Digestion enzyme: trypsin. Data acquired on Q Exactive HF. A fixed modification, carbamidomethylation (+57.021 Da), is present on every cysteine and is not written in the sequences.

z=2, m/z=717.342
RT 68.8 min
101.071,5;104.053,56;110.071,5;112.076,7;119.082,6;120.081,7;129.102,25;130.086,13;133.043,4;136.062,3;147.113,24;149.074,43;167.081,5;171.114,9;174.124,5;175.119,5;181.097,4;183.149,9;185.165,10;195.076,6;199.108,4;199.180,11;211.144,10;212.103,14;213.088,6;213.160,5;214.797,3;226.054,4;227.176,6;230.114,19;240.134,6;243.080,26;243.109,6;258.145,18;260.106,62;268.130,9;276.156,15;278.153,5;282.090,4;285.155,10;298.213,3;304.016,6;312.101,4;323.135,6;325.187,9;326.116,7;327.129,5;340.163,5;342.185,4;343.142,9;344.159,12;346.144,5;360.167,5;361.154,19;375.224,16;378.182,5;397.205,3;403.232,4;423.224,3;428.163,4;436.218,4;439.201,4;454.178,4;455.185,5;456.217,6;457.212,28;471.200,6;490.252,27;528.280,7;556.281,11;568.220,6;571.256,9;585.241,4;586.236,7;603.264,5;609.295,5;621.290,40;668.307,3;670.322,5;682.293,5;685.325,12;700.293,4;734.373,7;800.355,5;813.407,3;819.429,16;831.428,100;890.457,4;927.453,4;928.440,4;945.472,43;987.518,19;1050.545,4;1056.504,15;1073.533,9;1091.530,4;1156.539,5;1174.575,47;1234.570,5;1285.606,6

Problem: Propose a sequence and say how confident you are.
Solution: MQTQNPIMDVEK
ID confidence: confident
Close rivals: none close

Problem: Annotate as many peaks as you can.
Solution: 831.43 is y7; 260.11 is b2; 104.05 is imm. M; 1174.58 is y10; 945.47 is y8; 621.29 is y5; 457.21 is internal-PIMD; 490.25 is y4; 243.08 is b2-17; 129.10 is y1-18; 147.11 is y1; 230.11 is internal-QT; 361.15 is b3; 258.15 is y2-18; 375.22 is y3; 276.16 is y2; 1056.50 is y9-17; 212.10 is internal-NP; 130.09 is y1-17; 344.16 is internal-TQN; 685.33 is internal-PIMDVE; 556.28 is internal-PIMDV; 211.14 is internal-PI; 183.15 is internal-PI-28; 1073.53 is y9; 325.19 is internal-NPI; 343.14 is b3-18; 734.37 is y6; 471.20 is b4-18; 243.11 is internal-QN; 1285.61 is y11-17; 346.14 is internal-MDV; 101.07 is imm. Q; 682.29 is b6-18; 340.16 is internal-QNP; 928.44 is y8-17; 585.24 is b5-18; 342.19 is internal-PIM; 927.45 is y8-18